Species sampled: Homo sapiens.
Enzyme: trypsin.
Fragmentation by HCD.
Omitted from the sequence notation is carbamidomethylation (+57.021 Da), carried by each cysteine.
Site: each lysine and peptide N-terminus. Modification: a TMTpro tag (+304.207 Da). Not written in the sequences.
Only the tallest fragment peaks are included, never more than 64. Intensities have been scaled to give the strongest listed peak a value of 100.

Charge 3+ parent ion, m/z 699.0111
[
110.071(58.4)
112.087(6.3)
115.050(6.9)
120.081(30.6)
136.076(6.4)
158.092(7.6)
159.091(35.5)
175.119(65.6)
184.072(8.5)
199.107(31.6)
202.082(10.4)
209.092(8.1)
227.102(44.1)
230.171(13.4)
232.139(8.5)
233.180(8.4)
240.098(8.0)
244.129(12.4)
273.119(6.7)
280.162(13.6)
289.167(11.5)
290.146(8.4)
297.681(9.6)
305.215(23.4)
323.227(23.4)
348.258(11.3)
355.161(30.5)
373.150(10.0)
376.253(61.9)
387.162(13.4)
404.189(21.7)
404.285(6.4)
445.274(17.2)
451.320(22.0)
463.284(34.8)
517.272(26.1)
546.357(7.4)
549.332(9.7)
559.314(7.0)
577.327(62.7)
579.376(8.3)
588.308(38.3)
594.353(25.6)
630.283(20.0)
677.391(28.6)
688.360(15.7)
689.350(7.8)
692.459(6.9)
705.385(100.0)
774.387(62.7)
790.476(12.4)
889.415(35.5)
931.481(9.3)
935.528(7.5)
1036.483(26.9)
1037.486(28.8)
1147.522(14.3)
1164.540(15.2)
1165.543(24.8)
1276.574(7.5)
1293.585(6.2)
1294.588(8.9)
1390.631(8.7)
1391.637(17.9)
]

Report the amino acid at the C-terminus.
Arginine (R)

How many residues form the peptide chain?
The peptide has 15 residues.

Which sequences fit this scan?
1) ASNQPEQFDWAINDR (0.99)

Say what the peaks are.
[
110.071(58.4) [?]
112.087(6.3) [R-NH3 immonium]
115.050(6.9) [?]
120.081(30.6) [F immonium]
136.076(6.4) [?]
158.092(7.6) [y1-NH3]
159.091(35.5) [W immonium]
175.119(65.6) [y1]
184.072(8.5) [internal SN-H2O]
199.107(31.6) [internal PE-CO]
202.082(10.4) [internal SN]
209.092(8.1) [internal PE-H2O]
227.102(44.1) [internal PE]
230.171(13.4) [?]
232.139(8.5) [?]
233.180(8.4) [?]
240.098(8.0) [?]
244.129(12.4) [?]
273.119(6.7) [y2-NH3]
280.162(13.6) [?]
289.167(11.5) [?]
290.146(8.4) [y2]
297.681(9.6) [?]
305.215(23.4) [whole tag]
323.227(23.4) [?]
348.258(11.3) [a1]
355.161(30.5) [internal QPE]
373.150(10.0) [internal DWA]
376.253(61.9) [b1]
387.162(13.4) [y3-NH3]
404.189(21.7) [y3]
404.285(6.4) [?]
445.274(17.2) [b2-H2O]
451.320(22.0) [?]
463.284(34.8) [b2]
517.272(26.1) [y4]
546.357(7.4) [?]
549.332(9.7) [a3]
559.314(7.0) [b3-H2O]
577.327(62.7) [b3]
579.376(8.3) [?]
588.308(38.3) [y5]
594.353(25.6) [?]
630.283(20.0) [?]
677.391(28.6) [a4]
688.360(15.7) [b4-NH3]
689.350(7.8) [?]
692.459(6.9) [?]
705.385(100.0) [b4]
774.387(62.7) [y6]
790.476(12.4) [?]
889.415(35.5) [y7]
931.481(9.3) [b6]
935.528(7.5) [?]
1036.483(26.9) [y8]
1037.486(28.8) [y8 M+1]
1147.522(14.3) [y9-NH3]
1164.540(15.2) [y9]
1165.543(24.8) [?]
1276.574(7.5) [?]
1293.585(6.2) [y10]
1294.588(8.9) [y10 M+1]
1390.631(8.7) [y11]
1391.637(17.9) [?]
]

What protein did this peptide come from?
ATPase family AAA domain-containing protein 3A (ATAD3A, Q9NVI7), residues 452 to 466.

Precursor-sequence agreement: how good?
Using the theoretical m/z of 699.0103, one obtains an error of +1.1 ppm.